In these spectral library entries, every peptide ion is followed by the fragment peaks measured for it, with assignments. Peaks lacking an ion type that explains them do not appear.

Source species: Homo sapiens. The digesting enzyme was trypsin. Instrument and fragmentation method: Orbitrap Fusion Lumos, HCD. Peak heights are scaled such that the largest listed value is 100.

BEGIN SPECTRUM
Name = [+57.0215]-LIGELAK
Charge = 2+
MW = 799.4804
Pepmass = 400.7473
| mz | rel_int | annotation |
| :--- | :--- | :--- |
| 102.054 | 4 | imm(E) |
| 129.101 | 19 | y1-H2O |
| 130.085 | 8 | y1-NH3 |
| 143.117 | 100 | a1 |
| 147.112 | 12 | y1 |
| 171.112 | 6 | b1 |
| 187.070 | 5 | GE internal |
| 218.149 | 14 | y2 |
| 256.200 | 35 | a2 |
| 300.154 | 16 | IGE internal |
| 331.232 | 10 | y3 |
| 371.191 | 6 | GELA internal |
| 517.296 | 72 | y5 |
| 630.379 | 31 | y6 |
END SPECTRUM
Confidence: 90%